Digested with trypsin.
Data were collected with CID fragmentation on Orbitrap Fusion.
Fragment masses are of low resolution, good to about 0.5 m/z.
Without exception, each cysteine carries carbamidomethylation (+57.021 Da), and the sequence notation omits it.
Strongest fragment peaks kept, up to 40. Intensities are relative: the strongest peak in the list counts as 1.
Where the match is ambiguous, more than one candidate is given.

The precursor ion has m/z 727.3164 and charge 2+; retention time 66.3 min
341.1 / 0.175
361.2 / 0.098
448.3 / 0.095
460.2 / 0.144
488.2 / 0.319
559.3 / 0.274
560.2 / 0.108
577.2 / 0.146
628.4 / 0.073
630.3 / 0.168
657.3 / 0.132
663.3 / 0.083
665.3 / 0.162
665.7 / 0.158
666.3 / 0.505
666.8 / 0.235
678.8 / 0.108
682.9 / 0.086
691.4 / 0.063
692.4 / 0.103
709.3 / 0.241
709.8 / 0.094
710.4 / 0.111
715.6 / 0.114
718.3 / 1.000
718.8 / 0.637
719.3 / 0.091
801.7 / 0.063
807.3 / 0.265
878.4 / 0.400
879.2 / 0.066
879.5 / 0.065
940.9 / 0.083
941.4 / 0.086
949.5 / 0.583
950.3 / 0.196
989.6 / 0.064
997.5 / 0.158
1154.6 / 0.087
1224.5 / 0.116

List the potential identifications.
QTAGFAADDESWR
ID confidence: very strong

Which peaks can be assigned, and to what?
341.1 b4-NH3, 361.2 y2, 448.3 y3, 488.2 b5-NH3, 559.3 b6-NH3 or y4-H2O, 577.2 y4 or y10++, 630.3 b7-NH3, 663.3 y12++, 692.4 y5, 718.3 precursor-H2O++, 807.3 y6, 878.4 y7, 879.2 y7 iso1, 949.5 y8, 950.3 y8 iso1, 989.6 b10-NH3, 1224.5 y11

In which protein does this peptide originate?
UBC core domain-containing protein (AB1Y20_008825, A0AB34ISK5), residues 105 to 117.